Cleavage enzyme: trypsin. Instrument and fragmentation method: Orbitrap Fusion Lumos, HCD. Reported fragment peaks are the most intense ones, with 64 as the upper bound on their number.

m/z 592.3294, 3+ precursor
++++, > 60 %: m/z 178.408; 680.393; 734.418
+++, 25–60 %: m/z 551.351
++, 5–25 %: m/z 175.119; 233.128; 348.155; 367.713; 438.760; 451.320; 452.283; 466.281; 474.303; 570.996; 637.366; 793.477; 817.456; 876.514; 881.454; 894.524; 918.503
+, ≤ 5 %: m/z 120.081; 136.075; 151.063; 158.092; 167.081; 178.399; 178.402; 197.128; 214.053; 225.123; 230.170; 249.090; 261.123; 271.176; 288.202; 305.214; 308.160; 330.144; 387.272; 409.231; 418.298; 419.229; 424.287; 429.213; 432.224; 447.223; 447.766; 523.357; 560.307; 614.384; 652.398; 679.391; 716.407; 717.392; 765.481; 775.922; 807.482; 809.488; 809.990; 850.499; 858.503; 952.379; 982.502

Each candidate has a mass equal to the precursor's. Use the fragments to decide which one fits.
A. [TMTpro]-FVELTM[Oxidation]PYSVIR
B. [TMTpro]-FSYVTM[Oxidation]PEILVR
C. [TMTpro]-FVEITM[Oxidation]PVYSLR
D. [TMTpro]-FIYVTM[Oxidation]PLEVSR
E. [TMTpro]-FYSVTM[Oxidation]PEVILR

A, which is [TMTpro]-FVELTM[Oxidation]PYSVIR.

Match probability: 99%
Peak annotations: immonium F = 120.08 | immonium Y = 136.08 | y1-NH3 = 158.09 | y1 = 175.12 | internal PY-CO = 233.13 | internal TM[Oxidation] = 249.09 | internal PY = 261.12 | y2-NH3 = 271.18 | y2 = 288.20 | whole tag = 305.21 | internal PYS-H2O = 330.14 | internal PYS = 348.16 | y6^2+ = 367.71 | y3 = 387.27 | a1 = 424.29 | y7-H2O^2+ = 432.22 | internal PYSV = 447.22 | b1 = 452.28 | y4 = 474.30 | a2 = 523.36 | b2 = 551.35 | internal PYSVI = 560.31 | parent-CH4SO^3+ = 571.00 | y5 = 637.37 | a3 = 652.40 | b3 = 680.39 | y6-H2O = 716.41 | y6-NH3 = 717.39 | y6 = 734.42 | a4 = 765.48 | b4 = 793.48 | y7-CH4SO = 817.46 | b5-H2O = 876.51 | y7 = 881.45 | b5 = 894.52 | y8-CH4SO = 918.50 | y8 = 982.50